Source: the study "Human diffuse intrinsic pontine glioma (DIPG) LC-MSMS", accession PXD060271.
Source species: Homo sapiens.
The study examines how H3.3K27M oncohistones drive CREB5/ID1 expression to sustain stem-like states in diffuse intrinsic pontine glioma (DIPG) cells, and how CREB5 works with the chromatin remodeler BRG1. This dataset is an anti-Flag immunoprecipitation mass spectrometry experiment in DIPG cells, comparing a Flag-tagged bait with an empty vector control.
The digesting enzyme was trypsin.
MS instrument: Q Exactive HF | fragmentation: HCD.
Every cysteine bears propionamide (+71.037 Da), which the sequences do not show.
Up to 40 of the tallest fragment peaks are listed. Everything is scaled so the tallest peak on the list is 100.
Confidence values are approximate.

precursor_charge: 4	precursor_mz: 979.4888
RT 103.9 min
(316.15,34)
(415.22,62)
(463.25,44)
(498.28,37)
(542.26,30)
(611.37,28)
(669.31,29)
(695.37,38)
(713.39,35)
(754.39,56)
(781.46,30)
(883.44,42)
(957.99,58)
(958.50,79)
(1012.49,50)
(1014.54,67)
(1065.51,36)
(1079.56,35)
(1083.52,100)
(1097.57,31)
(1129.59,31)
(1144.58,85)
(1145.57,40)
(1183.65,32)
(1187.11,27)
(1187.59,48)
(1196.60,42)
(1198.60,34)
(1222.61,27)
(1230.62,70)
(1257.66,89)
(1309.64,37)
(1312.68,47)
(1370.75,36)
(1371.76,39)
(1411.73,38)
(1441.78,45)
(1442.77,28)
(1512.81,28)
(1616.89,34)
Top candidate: VSLDPELEEALTSASDTELCDLAAILGM[+15.9949]HNLITNTK
Confidence: near certain
Monoisotopic mass: 3913.9177 Da
Backbone bonds with an ion: 18 of 35
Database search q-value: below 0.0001
Protein: Tropomodulin-3 (TMOD3, Q9NYL9)
Residues: 113-148
Taxon: Homo sapiens
Residues whose order the peaks leave open: V1-D4, P5-L7, S13-A14, T17-E18, C20-L22, G27-I32, T33-K36
Fragment ions: 1083.52 [b10] | 1257.66 [y11] | 1144.58 [y10] | 1230.62 [y22++] | 1014.54 [y18++] | 415.22 [b4] | 957.99 [y17++] | 754.39 [b7] | 1012.49 [b9] | 1441.78 [y13] | 463.25 [y4] | 1196.60 [b11] | 883.44 [b8] | 1371.76 [y12 isotope] | 1309.64 [y24++] | 1065.51 [b10-H2O] | 1370.75 [y12] | 316.15 [int. SLD] | 1198.60 [y22-CH4SO++] | 1129.59 [y20++] | 669.31 [int. PELEEA] | 1512.81 [y14] | 1187.11 [y21++]